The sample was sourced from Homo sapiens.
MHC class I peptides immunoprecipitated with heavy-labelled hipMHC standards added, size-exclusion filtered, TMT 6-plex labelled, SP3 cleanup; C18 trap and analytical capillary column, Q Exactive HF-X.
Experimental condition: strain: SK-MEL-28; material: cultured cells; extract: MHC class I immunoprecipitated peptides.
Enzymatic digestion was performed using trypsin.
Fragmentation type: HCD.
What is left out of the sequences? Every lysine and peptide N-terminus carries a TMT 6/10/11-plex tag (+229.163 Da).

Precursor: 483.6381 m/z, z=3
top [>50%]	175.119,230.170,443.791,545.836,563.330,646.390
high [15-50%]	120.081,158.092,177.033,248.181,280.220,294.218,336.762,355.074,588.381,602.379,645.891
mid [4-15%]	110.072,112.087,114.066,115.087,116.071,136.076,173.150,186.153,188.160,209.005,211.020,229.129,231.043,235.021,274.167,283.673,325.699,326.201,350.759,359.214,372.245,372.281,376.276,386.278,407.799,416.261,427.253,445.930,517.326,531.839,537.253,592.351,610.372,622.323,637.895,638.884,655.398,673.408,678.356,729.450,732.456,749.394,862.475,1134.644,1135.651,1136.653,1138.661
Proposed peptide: KLADFGLAR (uncertain, 50%); KIADFGLAR (uncertain, 50%)
These differ only by I and L, which have the same mass.
Measured neutral mass: 1447.892 Da
Peak labels under the best match:
- b4++, 443.791
- b6++, 545.836
- y5, 563.330
- y1, 175.119
- cleaved tag, 230.170
- b7++, 602.379
- b1++, 294.218
- y1-NH3, 158.092
- immonium F, 120.081
- b5++, 517.326
- b2++, 350.759
- y8, 862.475
- b3++, 386.278
- y2-NH3, 229.129
- immonium R-NH3, 112.087
- y7, 749.394
- y6, 678.356
- b8++, 637.895
- y4, 416.261